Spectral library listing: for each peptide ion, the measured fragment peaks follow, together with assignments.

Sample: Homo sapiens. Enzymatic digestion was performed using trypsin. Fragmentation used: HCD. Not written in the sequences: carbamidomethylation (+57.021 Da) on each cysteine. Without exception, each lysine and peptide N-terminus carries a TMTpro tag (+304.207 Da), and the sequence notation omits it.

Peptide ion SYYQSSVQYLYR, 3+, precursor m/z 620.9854
110.071	4	?
119.049	4	?
120.080	3	?
136.075	100	Imm-Y
158.092	3	y1-NH3+
159.112	4	?
175.119	16	y1+
181.097	3	?
198.087	3	?
206.092	2	?
228.134	4	internal VQ
230.171	2	?
249.159	3	internal YL-CO
264.134	3	internal YQ-CO
277.154	2	internal YL
286.162	2	?
292.128	6	internal YQ
305.214	4	tag ion
315.166	2	internal SVQ
321.155	7	y2-NH3+
338.182	8	y2+
362.691	2	?
363.194	2	?
364.253	2	a1+
374.236	3	?
392.247	20	b1+
405.213	2	internal QYL
434.257	3	?
435.262	3	?
443.223	3	?
451.265	5	y3+
451.320	4	?
472.244	3	?
513.762	5	?
527.315	11	a2+
537.299	7	b2-H2O+
547.825	2	?
555.309	56	b2+
593.336	3	?
597.302	2	y4-NH3+
614.328	13	y4+
670.383	3	?
690.377	9	a3+
718.372	24	b3+
724.377	2	?
725.361	6	y5-NH3+
735.400	2	?
742.385	19	y5+
841.454	7	y6+
842.456	9	?
846.431	4	b4+
915.455	2	b5-H2O+
916.452	2	b5-H2O+ iso1
928.485	8	y7+
985.472	2	?
998.505	2	?
1002.487	3	b6-H2O+
1003.484	3	b6-H2O+ iso1
1015.518	13	y8+
1016.519	16	y8+ iso1
1020.503	2	b6+
1126.554	3	y9-NH3+
1143.572	2	y9+
1144.576	3	?
Confidence in the match: high, 99%

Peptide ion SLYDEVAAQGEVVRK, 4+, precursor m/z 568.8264
110.071	15	?
115.087	12	internal AA-CO
120.081	15	?
136.076	100	Imm-Y
143.081	7	internal AA
171.113	5	internal VA
175.119	7	?
185.056	8	?
201.123	7	?
217.082	9	internal DE-CO
230.172	10	?
245.077	33	internal DE
262.151	9	?
279.098	15	internal YD
305.216	13	tag ion
388.290	5	?
392.248	38	b1+
451.322	18	y1+
463.285	13	?
468.278	13	?
477.337	10	a2+
487.323	11	b2-H2O+
496.316	32	y6++
505.332	80	b2+
522.358	6	?
551.834	9	y7-NH3++
560.344	31	y7++
562.318	12	?
576.369	20	?
590.396	6	y2-NH3+
595.863	58	y8++
596.365	59	y8++ iso1
623.280	5	?
631.381	95	y9++
631.883	99	y9++ iso1
640.400	10	a3+
668.396	39	b3+
675.400	5	?
680.915	13	y10++
681.417	21	y10++ iso1
689.458	11	y3-NH3+
745.939	7	?
783.422	95	b4+
803.452	8	?
823.393	5	?
829.452	9	?
884.470	12	a5+
912.465	99	b5+
959.541	5	?
963.557	5	?
964.561	6	?
1011.535	5	b6+
1029.583	8	?
1030.582	13	?
1033.592	9	?
1034.597	14	?
1035.600	16	?
1100.619	12	?
1101.617	19	?
1104.627	15	?
1105.633	27	?
1106.635	29	?
1204.704	5	?
1205.705	6	?
Confidence in the match: high, 99%